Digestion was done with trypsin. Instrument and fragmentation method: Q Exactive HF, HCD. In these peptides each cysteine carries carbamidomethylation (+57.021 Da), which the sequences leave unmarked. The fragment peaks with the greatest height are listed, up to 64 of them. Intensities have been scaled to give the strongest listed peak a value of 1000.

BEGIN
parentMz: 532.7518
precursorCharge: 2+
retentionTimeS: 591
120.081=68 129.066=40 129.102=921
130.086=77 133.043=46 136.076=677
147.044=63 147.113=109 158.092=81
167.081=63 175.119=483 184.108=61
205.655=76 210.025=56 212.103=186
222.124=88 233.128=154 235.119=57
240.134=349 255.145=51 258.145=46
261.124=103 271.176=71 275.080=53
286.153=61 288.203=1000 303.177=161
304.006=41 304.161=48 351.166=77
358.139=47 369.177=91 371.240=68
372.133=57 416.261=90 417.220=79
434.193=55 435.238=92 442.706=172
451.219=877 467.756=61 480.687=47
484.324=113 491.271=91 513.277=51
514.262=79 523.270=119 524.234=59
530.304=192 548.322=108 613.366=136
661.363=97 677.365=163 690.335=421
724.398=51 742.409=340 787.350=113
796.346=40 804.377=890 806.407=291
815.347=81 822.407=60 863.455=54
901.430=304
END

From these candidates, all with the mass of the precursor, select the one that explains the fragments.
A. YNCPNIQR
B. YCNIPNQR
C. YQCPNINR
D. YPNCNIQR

Option: D; peptide: YPNCNIQR. b and y ion matches: 6 for A, 5 for B, 3 for C and 9 for D.

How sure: 99%
Ion assignments: y1 +R = 175.119, y2 +Q = 303.177, y3 +I = 416.261, y4 +N = 530.304, y5 +C = 690.335, y6 +N = 804.377, y7 +P = 901.430, y7(2+) = 451.219, b2 +YP = 261.124, y1-NH3 = 158.092, y2-NH3 = 286.153, y4-NH3 = 513.277, y6-NH3 = 787.350, y7-NH3(2+) = 442.706, b3-NH3 = 358.139, a2 = 233.128, p-NH3(2+) = 524.234, PN-CO internal = 184.108, PN internal = 212.103, NC internal = 275.080, PNC internal = 372.133, immonium C(cam) = 133.043, immonium Y = 136.076